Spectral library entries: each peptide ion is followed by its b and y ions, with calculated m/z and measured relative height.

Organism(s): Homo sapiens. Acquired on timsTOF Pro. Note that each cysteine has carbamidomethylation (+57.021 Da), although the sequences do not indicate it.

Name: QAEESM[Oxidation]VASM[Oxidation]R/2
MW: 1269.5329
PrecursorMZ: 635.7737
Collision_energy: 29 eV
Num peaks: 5
480.22 643 y4
579.29 999 y5
813.36 294 y7
942.40 426 y8
1071.44 186 y9

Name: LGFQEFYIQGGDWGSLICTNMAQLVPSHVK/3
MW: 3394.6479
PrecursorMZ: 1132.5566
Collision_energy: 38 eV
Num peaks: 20
383.24 118 y3
446.24 328 b4
567.32 604 y5
575.28 999 b5
666.39 379 y6
722.35 277 b6
779.48 215 y7
799.41 507 y14^2
885.41 210 b7
927.98 630 y17^2
978.57 133 y9
998.50 333 b8
1078.54 507 y19^2
1107.05 108 y20^2
1126.56 471 b9
1135.56 46 y21^2
1183.58 108 b10
1199.59 451 y22^2
1337.66 379 y24^2
1475.71 348 y26^2

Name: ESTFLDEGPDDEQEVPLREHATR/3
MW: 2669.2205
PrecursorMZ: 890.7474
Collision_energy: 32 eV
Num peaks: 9
490.28 999 y8^2
578.28 376 b5
822.35 164 b7
879.37 363 b8
896.43 746 y15^2
989.47 643 y17^2
1046.98 581 y18^2
1103.52 609 y19^2
1227.58 410 y21^2

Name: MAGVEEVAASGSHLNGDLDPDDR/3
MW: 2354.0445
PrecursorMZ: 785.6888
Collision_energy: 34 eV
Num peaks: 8
260.11 652 b3
488.22 705 b5
633.79 500 y11^2
787.37 999 b8
927.42 494 b19^2
945.43 311 b10
1048.48 447 y20^2
1112.51 517 y22^2

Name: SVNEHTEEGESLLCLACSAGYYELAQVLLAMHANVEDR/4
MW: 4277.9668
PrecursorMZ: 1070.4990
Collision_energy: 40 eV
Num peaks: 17
632.30 324 y5
713.33 999 b13^2
793.34 589 b14^2
840.40 126 y7
849.89 780 b15^2
885.40 635 b16^2
926.39 318 b8
965.42 681 b17^2
971.44 199 y8
1044.45 919 b19^2
1068.03 767 y18^2
1096.54 576 y19^2
1112.45 73 b10
1175.58 741 y21^2
1199.48 199 b11
1291.11 635 y23^2
1312.57 522 b12

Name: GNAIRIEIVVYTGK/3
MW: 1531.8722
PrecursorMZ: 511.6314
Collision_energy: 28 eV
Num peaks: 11
284.16 749 y5^2
454.76 735 y8^2
511.30 999 y9^2
512.29 698 b5
589.35 691 y10^2
625.38 624 b6
665.38 867 b12^2
666.38 543 y6
779.47 698 y7
908.51 470 y8
1021.59 521 y9

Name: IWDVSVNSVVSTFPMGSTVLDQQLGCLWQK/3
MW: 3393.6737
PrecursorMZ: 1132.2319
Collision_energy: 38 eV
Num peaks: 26
275.17 720 y2
300.17 544 b2
415.20 632 b3
461.25 503 y3
514.27 999 b4
574.33 598 y4
601.30 408 b5
694.85 584 y11^2
700.37 367 b6
734.37 306 y5
744.39 510 y12^2
791.39 707 y6
814.41 401 b7
901.44 347 b8
904.47 408 y7
980.98 646 y17^2
1000.51 462 b9
1032.53 238 y8
1054.52 714 y18^2
1099.58 292 b10
1148.56 646 y20^2
1247.63 88 y22^2
1275.61 333 y10
1287.66 503 b12
1388.70 435 y11
1588.82 211 y13

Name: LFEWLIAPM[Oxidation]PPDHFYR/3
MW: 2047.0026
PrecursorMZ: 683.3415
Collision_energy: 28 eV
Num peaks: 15
390.20 703 b3
466.22 999 y7^2
485.25 367 y3
576.28 313 b4
588.27 508 y9^2
622.31 567 y4
623.79 485 y10^2
680.33 703 y11^2
689.37 762 b5
736.87 620 y12^2
802.45 502 b6
894.43 650 y14^2
931.44 360 y7
937.45 532 b15^2
1175.53 254 y9

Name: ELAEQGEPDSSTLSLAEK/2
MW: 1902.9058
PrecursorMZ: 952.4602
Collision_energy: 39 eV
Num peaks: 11
276.16 649 y2
347.19 999 y3
443.21 506 b4
460.28 487 y4
547.31 762 y5
571.27 774 b5
757.34 818 b7
761.44 393 y7
935.50 200 y9
1147.58 300 y11
1333.65 437 y13

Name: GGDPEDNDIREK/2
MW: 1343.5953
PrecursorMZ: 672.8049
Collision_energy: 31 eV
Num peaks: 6
432.26 919 y3
545.34 999 y4
800.27 911 b8
889.44 433 y7
1018.48 937 y8
1115.53 407 y9